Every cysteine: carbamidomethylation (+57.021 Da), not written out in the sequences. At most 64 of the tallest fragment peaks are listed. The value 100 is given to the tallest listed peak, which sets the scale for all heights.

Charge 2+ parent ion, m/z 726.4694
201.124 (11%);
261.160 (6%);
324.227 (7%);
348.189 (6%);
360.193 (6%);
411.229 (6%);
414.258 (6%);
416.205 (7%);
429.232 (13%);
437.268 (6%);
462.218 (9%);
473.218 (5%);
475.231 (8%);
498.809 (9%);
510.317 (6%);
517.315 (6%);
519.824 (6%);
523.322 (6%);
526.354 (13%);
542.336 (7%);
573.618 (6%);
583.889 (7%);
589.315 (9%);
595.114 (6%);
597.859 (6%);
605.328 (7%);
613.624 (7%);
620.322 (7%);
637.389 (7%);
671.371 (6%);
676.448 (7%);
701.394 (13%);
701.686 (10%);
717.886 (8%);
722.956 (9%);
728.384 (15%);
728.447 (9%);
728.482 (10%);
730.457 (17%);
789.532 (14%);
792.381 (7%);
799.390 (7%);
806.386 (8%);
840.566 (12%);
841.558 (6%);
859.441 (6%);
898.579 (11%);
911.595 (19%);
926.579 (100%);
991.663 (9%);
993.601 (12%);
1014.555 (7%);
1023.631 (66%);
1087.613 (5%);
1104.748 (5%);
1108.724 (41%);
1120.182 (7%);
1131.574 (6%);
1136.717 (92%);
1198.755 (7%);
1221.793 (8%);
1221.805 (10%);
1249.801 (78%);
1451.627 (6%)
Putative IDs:
1. SLFLLRPVPILLA [confident]
PTMs: none; Elemental formula: C72H122N16O15; Precursor mass error: -2.3 ppm; Explained intensity: 55%; Bonds covered: 9 of 12; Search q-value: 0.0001; Protein: Phosphatidylserine decarboxylase proenzyme, mitochondrial (Pisd, Q8BSF4); Residues: 57-69; Species: Mus musculus; Measured neutral mass: 1450.924 Da
Fragment assignments: b2 at 201.124, int LF at 261.160, int PIL at 324.227, b3 at 348.189, b7^2+ at 414.258, y5 at 526.354, b6 at 730.457, a8 at 898.579, b8 at 926.579, y9 at 991.663, b9 at 1023.631, y10 at 1104.748, a10 at 1108.724, b10 at 1136.717, a11 at 1221.805, b11 at 1249.801

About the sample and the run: The sample was sourced from Mus musculus. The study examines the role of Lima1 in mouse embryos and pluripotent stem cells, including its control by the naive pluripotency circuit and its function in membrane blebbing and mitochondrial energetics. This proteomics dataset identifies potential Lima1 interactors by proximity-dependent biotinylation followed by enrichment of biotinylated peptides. Sample conditions: treatment: proximity-dependent biotinylation of Lima1 interactors; extract: anti-biotin antibody enrichment of biotinylated peptides. Digestion enzyme: trypsin. Source instrument: timsTOF Pro. Fragment peaks have been charge-reduced to 1+ wherever their charge could be determined.